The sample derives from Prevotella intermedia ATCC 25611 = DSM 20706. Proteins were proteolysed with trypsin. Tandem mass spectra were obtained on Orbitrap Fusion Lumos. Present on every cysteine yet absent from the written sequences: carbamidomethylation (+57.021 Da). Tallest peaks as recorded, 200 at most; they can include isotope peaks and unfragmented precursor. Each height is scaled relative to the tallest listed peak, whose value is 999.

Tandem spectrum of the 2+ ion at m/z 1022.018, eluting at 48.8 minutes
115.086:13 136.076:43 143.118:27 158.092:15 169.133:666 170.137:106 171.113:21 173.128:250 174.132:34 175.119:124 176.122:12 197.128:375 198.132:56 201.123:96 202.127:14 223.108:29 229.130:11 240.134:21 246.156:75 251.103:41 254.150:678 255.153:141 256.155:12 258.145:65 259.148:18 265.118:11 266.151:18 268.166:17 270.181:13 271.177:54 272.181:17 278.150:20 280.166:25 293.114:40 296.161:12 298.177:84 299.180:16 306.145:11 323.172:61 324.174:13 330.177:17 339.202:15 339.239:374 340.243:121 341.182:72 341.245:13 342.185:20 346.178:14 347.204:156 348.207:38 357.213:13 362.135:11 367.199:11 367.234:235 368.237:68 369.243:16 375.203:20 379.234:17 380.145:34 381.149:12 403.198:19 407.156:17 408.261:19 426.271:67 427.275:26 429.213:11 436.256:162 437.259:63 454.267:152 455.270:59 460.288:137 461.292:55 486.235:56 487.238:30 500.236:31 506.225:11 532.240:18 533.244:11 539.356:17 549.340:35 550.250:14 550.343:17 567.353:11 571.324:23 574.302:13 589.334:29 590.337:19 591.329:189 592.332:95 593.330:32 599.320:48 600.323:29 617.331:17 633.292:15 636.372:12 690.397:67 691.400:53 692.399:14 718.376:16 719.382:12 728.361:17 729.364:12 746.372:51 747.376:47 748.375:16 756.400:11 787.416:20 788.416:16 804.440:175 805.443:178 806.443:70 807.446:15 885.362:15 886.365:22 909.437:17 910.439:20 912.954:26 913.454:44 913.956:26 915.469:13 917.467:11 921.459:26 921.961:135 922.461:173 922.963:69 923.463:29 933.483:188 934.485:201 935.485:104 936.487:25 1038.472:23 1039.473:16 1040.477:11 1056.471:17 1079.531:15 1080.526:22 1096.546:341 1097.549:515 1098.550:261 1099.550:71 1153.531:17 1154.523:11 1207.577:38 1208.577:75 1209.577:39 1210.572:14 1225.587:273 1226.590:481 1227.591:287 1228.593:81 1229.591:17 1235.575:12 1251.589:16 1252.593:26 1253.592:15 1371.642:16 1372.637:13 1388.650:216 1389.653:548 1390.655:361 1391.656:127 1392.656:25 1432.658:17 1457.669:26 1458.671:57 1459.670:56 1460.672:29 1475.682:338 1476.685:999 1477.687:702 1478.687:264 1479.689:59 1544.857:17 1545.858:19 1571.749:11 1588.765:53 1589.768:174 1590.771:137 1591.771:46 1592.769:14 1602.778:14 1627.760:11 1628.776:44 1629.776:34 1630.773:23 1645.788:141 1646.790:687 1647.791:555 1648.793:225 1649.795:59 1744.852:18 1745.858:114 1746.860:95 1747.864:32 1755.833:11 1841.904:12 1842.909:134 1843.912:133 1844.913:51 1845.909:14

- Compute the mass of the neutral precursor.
  2042.021 Da; that is (m/z − 1.00728) times 2.

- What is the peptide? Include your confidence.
  SIPVGLSYEYANFQLDAR
Assignment confidence: 90%

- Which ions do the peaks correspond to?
  imm. Y 136.08
internal GL-CO 143.12
y1-NH3 158.09
internal PV-CO 169.13
internal PV-CO 13C 170.14
internal GL 171.11
a2 173.13
a2 13C 174.13
y1 175.12
y1 13C 176.12
internal PV 197.13
internal PV 13C 198.13
b2 201.12
b2 13C 202.13
internal SY-CO 223.11
y2-NH3 229.13
internal GLS-H2O 240.13
y2 246.16
internal SY 251.10
internal PVG 254.15
internal PVG 13C 255.15
internal PVG 13C2 256.16
internal GLS 258.15
internal GLS 13C 259.15
internal YE-CO 265.12
a3 270.18
b3-H2O 280.17
internal YE 293.11
b3 298.18
b3 13C 299.18
internal VGLS 357.21
internal SYE-H2O 362.14
internal IPVG 367.23
internal IPVG 13C 368.24
internal IPVG 13C2 369.24
b4-H2O 379.23
internal SYE 380.15
internal SYE 13C 381.15
a5 426.27
a5 13C 427.28
b5-H2O 436.26
b5-H2O 13C 437.26
b5 454.27
b5 13C 455.27
a6 539.36
b6-H2O 549.34
b6-H2O 13C 550.34
b6 567.35
internal PVGLSY 617.33
b7-H2O 636.37
y16-H2O++ 912.95
y16-NH3++ 913.45
y16-NH3++ 13C 913.96
y8-NH3 917.47
y16++ 921.96
y16++ 13C 922.46
y16++ 13C2 922.96
y16++ 13C3 923.46
y8 934.49
y8 13C 935.49
y8 13C2 936.49
y9-H2O 1079.53
y9-NH3 1080.53
y9 1097.55
y9 13C 1098.55
y9 13C2 1099.55
y10-H2O 1208.58
y10-H2O 13C 1209.58
y10-H2O 13C2 1210.57
y10 1226.59
y10 13C 1227.59
y10 13C2 1228.59
y10 13C3 1229.59
y11-H2O 1371.64
y11-H2O 13C 1372.64
y11 1389.65
y11 13C 1390.66
y11 13C2 1391.66
y11 13C3 1392.66
y12-H2O 1458.67
y12-H2O 13C 1459.67
y12-H2O 13C2 1460.67
y12 1476.69
y12 13C 1477.69
y12 13C2 1478.69
y12 13C3 1479.69
y13-H2O 1571.75
y13 1589.77
y13 13C 1590.77
y13 13C2 1591.77
y13 13C3 1592.77
y14-H2O 1628.78
y14-H2O 13C 1629.78
y14-H2O 13C2 1630.77
y14 1646.79
y14 13C 1647.79
y14 13C2 1648.79
y14 13C3 1649.80
y15 1745.86
y15 13C 1746.86
y15 13C2 1747.86
y16 1842.91
y16 13C 1843.91
y16 13C2 1844.91
y16 13C3 1845.91

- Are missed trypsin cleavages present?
  No site was missed.

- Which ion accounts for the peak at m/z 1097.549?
  The peak at m/z 1097.549 is y9: the last 9 residues (YANFQLDAR), charge 1+.